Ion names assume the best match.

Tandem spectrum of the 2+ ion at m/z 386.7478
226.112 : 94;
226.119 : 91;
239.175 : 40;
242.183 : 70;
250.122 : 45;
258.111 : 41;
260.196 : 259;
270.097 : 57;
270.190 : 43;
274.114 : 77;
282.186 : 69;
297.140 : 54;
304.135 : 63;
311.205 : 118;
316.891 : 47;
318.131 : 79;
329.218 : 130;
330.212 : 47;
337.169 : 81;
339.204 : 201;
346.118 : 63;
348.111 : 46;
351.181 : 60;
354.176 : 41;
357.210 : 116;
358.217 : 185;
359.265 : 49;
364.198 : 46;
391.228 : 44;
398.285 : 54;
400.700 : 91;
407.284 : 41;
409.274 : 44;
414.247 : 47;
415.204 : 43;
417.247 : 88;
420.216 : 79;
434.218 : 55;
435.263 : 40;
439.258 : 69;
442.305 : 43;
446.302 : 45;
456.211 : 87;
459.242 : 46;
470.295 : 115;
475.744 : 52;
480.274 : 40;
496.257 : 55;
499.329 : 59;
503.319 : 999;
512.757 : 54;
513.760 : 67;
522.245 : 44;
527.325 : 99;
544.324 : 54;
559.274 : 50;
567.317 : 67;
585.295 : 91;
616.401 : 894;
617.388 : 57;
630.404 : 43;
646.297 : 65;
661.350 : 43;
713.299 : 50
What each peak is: 260.196 [y2], 359.265 [y3], 503.319 [y5], 616.401 [y6], 242.183 [a3], 357.210 [VIGS internal]
Proposed peptide: GVIGSVIK - 99%
Monoisotopic mass: 771.4854 Da
Precursor mass error: -5.7 ppm
Matched intensity: 38%
Cleavages seen: 4 of 7
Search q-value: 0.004
Protein: Late embryogenesis abundant protein At3g53040-like (LOC101494467, A0A1S2Y0W2)
Protein positions: 33-40
Taxon: Cicer arietinum

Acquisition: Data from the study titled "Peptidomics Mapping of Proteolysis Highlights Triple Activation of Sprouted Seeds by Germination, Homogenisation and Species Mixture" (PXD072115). Endogenous peptides loaded on EvoTips; EvoSep One 30 samples-per-day method on a C18 Endurance column (15 cm), 44 min gradient; timsTOF Pro positive mode with TIMS and PASEF data-dependent acquisition, m/z 100-1700. Mass spectrometer: timsTOF Pro.